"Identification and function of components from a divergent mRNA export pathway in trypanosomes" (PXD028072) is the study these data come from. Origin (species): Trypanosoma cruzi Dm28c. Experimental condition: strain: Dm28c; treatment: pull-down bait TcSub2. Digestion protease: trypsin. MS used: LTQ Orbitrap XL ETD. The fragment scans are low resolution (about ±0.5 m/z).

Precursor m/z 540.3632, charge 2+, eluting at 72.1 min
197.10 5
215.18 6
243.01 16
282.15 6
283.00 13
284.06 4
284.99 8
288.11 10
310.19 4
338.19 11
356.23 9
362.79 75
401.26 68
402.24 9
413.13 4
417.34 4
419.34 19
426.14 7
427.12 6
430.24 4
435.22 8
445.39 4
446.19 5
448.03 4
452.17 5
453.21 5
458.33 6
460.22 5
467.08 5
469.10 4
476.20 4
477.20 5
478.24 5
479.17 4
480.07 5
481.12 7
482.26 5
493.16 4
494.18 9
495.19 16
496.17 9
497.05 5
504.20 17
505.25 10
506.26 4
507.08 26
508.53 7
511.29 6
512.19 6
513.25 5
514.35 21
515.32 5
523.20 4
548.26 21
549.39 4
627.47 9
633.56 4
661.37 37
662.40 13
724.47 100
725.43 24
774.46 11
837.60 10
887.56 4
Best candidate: ELLPLILLR - 0.99
Chemical formula: C52H94N12O12 | Mass error: +0.4 ppm | Intensity explained: 64% | Bonds covered: 6 of 8 | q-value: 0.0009 | Protein match: Dihydroxyacetone phosphate acyltransferase (TCDM_03538, V5DJS7) | Species: Trypanosoma cruzi | Order taken from the database: E1-L2, L8-R9
Ions assigned: 724.47 is y6, 362.79 is y6 2+, 401.26 is y3, 661.37 is b6-H2O, 725.43 is y6 iso1, 514.35 is y4, 548.26 is b5-H2O, 419.34 is y7 2+, 243.01 is b2, 662.40 is b6-H2O iso1, 774.46 is b7-H2O, 338.19 is b3-H2O, 837.60 is y7, 288.11 is y2, 356.23 is b3, 402.24 is y3 iso1, 627.47 is y5, 435.22 is b4-H2O, 215.18 is a2, 515.32 is y4 iso1, 887.56 is b8-H2O, 549.39 is b5-H2O iso1